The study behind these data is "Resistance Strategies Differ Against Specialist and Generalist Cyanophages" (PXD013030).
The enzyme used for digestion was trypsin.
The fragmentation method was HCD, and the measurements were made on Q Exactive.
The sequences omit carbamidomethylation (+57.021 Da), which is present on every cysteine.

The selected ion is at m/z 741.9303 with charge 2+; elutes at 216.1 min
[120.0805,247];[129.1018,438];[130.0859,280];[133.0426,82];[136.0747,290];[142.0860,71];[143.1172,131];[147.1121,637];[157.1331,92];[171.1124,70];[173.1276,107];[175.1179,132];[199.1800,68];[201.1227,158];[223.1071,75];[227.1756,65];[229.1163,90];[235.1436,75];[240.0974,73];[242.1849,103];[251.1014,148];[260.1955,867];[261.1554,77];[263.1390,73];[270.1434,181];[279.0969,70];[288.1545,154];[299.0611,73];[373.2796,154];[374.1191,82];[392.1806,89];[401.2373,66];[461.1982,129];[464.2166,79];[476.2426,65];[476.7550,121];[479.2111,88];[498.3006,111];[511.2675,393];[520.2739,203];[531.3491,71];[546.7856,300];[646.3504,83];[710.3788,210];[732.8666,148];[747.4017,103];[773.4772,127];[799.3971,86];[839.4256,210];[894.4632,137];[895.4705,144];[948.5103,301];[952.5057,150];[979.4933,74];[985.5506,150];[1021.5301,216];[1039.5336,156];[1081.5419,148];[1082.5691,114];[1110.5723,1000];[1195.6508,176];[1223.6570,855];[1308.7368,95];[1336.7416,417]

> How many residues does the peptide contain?
Length: 13 residues.

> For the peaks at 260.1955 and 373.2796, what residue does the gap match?
Gap 113.0841: leucine or isoleucine (L/I), residue mass 113.0841.

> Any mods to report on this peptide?
Yes, this peptide carries acetylation on the N-terminus.

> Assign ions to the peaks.
  147.1121 y1 +K
  260.1955 y2 +L
  373.2796 y3 +I
  531.3491 y5 +SA
  773.4772 y7 +EI
  985.5506 y9 +PD
  142.0860 b1 +[Acetyl]-V
  229.1163 b2 +S
  498.3006 b4 +IR
  710.3788 b6 +PD
  839.4256 b7 +E
  952.5057 b8 +I
  476.7550 b8(2+)
  1039.5336 b9 +S
  520.2739 b9(2+)
  1110.5723 b10 +A
  1223.6570 b11 +I
  1336.7416 b12 +L
  129.1018 y1-H2O
  130.0859 y1-NH3
  242.1849 y2-H2O
  1021.5301 b9-H2O
  511.2675 b9-H2O(2+)
  546.7856 b10-H2O(2+)
  201.1227 a2
  199.1800 int IL-CO
  227.1756 int IL

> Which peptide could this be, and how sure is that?
[Acetyl]-VSIRPDEISAILK, very strong, 99%

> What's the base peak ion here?
At m/z 1110.5723 the ion is b10, which denotes the first 10 residues (VSIRPDEISA), charge 1+.

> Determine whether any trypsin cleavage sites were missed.
Zero.

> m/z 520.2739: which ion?
The ion b9(2+) accounts for m/z 520.2739: the first 9 residues (VSIRPDEIS), charge 2+.